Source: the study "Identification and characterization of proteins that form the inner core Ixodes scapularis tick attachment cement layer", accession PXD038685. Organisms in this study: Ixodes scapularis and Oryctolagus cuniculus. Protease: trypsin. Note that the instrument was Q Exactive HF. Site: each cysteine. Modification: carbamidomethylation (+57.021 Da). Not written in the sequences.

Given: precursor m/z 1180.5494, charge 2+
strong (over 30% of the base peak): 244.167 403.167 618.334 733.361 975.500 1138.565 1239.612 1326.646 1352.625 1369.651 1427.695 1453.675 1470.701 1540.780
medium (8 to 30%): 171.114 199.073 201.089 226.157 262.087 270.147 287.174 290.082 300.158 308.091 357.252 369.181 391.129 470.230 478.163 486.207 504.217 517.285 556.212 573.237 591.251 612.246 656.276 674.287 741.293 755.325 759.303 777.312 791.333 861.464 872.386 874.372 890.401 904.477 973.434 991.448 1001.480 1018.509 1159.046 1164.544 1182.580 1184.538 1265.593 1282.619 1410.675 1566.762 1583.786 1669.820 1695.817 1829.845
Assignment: unknown
Precursor neutral mass: 2359.084 Da